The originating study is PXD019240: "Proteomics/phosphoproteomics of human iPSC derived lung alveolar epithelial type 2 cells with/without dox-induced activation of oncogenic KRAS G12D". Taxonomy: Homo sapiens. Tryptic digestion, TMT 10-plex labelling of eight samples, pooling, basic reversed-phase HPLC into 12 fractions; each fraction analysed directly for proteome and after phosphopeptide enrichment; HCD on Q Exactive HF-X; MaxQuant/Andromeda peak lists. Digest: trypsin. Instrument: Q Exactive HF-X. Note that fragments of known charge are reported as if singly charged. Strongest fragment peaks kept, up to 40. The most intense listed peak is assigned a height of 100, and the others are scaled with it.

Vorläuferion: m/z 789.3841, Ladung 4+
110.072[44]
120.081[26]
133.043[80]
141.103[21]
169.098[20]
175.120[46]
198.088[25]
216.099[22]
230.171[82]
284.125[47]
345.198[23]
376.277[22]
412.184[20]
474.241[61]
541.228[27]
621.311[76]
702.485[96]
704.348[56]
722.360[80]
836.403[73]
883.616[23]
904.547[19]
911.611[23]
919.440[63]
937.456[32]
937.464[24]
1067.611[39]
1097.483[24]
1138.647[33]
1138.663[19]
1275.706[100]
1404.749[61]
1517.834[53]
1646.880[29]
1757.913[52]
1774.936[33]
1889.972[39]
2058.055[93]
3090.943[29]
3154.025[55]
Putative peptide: (tmt)-DEFTNTC(cam)PADQEIEHAYSDVAK(tmt)R (prob. 0.99)
Modifications: a TMT 6/10/11-plex tag on the N-terminus, carbamidomethylation on C7 and a TMT 6/10/11-plex tag on K22
Calculated mass: 3153.5079 Da
Mass error: -0.2 ppm
Protein: Chloride intracellular channel protein 6 (CLIC6, Q96NY7)
Position in protein: 680-702
Organism: Homo sapiens
Measured neutral mass: 3153.507 Da
Residues the ladder does not order: P8-A9, S18-D19, V20-K22
Fragment annotation: 110.072: immonium H | 120.081: immonium F | 133.043: immonium C(cam) | 141.103: int(PA-CO) | 169.098: int(PA) | 175.120: y1 | 198.088: int(TN-H2O) | 216.099: int(TN) | 230.171: tag ion | 284.125: int(PAD) | 345.198: b1 | 412.184: int(PADQ) | 474.241: b2 | 541.228: int(PADQE) | 621.311: b3 | 702.485: y4 | 704.348: b4-H2O | 722.360: b4 | 836.403: b5 | 904.547: y6 | 919.440: b6-H2O | 937.456: b6 | 1067.611: y7 | 1097.483: b7 | 1138.647: y8 | 1275.706: y9 | 1404.749: y10 | 1517.834: y11 | 1646.880: y12 | 1757.913: y13-NH3 | 1774.936: y13 | 1889.972: y14 | 2058.055: y16